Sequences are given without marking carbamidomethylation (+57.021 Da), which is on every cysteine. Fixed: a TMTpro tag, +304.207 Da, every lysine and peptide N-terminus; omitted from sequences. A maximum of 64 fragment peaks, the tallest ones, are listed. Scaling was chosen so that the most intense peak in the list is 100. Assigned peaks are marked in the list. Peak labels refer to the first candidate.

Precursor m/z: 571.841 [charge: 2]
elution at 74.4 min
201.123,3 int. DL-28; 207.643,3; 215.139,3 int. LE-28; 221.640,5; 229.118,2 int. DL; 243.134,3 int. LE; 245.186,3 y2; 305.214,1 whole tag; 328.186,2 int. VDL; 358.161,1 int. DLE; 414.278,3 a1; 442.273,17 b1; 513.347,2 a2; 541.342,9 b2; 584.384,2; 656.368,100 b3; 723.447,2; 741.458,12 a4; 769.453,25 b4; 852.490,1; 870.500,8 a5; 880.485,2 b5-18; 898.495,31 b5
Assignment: HVDLEIL
Posterior probability: 0.95
Modified residues: only the fixed ones; Elemental formula: C46[13C]7H88N10[15N]2O15; Bond coverage: 5 of 6; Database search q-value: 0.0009; Source protein: Proton-coupled zinc antiporter SLC30A9, mitochondrial (Slc30a9, A0A8I5ZUD8); Position in protein: 561-567; Order taken from the database: none

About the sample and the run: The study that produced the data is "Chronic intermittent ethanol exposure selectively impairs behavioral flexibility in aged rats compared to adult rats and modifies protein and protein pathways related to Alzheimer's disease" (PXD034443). Source species: Rattus norvegicus. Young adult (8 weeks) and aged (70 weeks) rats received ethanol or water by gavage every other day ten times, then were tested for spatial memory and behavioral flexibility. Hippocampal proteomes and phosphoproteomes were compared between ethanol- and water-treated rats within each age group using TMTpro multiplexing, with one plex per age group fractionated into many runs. Sample conditions: material: hippocampus; time: aged (70 weeks old at start); tmt mix: ethanol gavage and water gavage rats; fraction: 19. Peptides were produced with trypsin as the protease. The instrument used was Q Exactive HF.